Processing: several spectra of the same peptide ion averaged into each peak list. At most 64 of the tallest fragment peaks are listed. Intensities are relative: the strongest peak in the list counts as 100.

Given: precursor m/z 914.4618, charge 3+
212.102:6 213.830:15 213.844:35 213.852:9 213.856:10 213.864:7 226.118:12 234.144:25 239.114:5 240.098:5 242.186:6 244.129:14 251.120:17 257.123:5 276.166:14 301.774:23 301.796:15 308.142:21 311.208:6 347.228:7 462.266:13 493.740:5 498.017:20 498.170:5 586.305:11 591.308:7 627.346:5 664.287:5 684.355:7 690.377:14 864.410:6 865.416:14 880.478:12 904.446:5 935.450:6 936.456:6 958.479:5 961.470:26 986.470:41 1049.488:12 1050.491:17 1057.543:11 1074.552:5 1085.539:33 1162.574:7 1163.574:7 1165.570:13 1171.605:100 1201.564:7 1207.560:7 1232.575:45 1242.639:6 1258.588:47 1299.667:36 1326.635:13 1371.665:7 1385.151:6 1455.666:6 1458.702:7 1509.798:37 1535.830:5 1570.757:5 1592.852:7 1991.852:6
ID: RLEEVGC(+57.02)AAVM(+15.99)PLGAPIGSNQGLETR
Probability correct: 90%
Mods: carbamidomethylation on C7 and oxidation on M11 | Calculated mass: 2740.3636 Da | From protein: Thiazole synthase (thiG, P30139) | Protein's organism: Escherichia coli | Order taken from the database: R1-V5, G6-A9, P12-L13, S19-E24, T25-R26
Explained peaks:
226.118 int GAP
276.166 y2
493.740 b9(2+)
586.305 y11(2+)
627.346 b5
904.446 y8
958.479 a9
961.470 y9
986.470 b9
1057.543 a10
1074.552 y10
1085.539 b10
1171.605 y11
1232.575 b11
1242.639 y12
1299.667 y13
1509.798 y15
1570.757 b15
1592.852 y16-CH4SO

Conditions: The sample was prepared from Escherichia coli. Dissociation method: HCD.